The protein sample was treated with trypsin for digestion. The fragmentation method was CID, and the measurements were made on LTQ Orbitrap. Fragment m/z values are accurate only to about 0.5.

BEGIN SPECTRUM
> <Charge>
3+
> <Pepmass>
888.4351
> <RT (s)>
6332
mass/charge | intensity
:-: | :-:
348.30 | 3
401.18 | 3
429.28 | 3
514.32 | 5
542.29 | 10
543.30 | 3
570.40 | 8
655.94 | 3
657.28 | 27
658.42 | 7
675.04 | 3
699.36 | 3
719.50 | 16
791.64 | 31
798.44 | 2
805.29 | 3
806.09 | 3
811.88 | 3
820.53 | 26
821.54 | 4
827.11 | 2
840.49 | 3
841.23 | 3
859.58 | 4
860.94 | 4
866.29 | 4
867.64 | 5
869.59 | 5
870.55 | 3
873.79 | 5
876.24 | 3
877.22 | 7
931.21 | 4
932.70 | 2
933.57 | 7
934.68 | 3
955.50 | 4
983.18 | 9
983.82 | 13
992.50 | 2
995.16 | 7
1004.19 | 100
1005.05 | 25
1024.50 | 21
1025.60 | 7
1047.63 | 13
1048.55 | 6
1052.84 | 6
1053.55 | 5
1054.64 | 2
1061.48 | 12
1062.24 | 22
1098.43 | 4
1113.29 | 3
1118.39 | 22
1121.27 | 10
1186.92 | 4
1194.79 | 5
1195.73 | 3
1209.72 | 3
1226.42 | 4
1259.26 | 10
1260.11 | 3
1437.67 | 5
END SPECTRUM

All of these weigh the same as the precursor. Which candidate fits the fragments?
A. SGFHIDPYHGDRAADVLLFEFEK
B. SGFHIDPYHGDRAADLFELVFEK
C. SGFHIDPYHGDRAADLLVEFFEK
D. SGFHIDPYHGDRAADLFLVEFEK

Answer: C (SGFHIDPYHGDRAADLLVEFFEK). b and y ion matches: 24 for A, 22 for B, 27 for C and 22 for D.

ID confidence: 99%
Assigned peaks:
| m/z | ion |
|---|---|
| 1004.19 | y17(2+) |
| 791.64 | y20(3+) |
| 657.28 | b6 |
| 820.53 | b15(2+) |
| 1118.39 | y19(2+) |
| 1024.50 | y8 |
| 719.50 | y12(2+) |
| 1047.63 | b19(2+) |
| 1061.48 | y18(2+) |
| 1121.27 | b20(2+) |
| 1259.26 | b22(2+) |
| 542.29 | b5 |
| 983.18 | b18(2+) |
| 570.40 | y4 or y9(2+) |
| 933.57 | b17(2+) |
| 658.42 | b6+i |
| 1025.60 | y8+i |
| 1194.79 | b21(2+) |
| 1437.67 | y12 |
| 1226.42 | b11 |
| 955.50 | y16(2+) |
| 429.28 | b4 |
| 543.30 | b5+i |
| 699.36 | y5 |
| 798.44 | y6 |